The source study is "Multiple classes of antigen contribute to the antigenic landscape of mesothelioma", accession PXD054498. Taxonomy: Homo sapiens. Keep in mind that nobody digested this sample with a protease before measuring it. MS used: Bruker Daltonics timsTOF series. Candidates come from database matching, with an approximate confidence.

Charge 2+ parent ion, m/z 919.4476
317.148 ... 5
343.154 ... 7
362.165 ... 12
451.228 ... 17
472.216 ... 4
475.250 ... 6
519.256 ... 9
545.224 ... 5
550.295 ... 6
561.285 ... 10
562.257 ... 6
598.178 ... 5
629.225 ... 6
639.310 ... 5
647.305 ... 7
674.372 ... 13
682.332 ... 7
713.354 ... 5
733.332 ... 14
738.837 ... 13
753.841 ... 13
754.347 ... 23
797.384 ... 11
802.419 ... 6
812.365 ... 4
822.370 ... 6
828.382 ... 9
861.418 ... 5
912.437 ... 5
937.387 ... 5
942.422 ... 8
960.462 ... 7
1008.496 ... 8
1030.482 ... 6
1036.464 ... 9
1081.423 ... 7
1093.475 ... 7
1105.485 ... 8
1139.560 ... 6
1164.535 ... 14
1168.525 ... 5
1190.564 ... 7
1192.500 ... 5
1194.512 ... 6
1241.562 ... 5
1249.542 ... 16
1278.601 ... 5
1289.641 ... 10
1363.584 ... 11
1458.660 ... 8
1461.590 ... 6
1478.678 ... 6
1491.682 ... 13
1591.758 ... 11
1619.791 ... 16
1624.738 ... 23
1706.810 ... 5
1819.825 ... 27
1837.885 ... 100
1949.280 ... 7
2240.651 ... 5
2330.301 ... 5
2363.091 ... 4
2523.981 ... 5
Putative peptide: FGKWSTDDVQINDISL (almost certain, 99%)
Mods: none
Monoisotopic mass: 1836.8894 Da
Mass error: -4.8 ppm
Bond coverage: 9 of 15
Fragment assignments: y5 = 561.285; y6 = 674.372; y7 = 802.419; b4 = 519.256; b7 = 822.370; b8 = 937.387; b9 = 1036.464; b10 = 1164.535; b11++ = 639.310; b13++ = 753.841; b14 = 1619.791; b15 = 1706.810; a14 = 1591.758; parent = 1837.885; b13++ 13C = 754.347
Probably co-isolated: DVFLNGSYNDYVREF, 2+, precursor 919.42. Ions: b3 = 362.165; y3 = 451.228; b4 = 475.250; y4 = 550.295; y5 = 713.354; y6 = 828.382; y7 = 942.422; y8 = 1105.485; y10 = 1249.542; y11 = 1363.584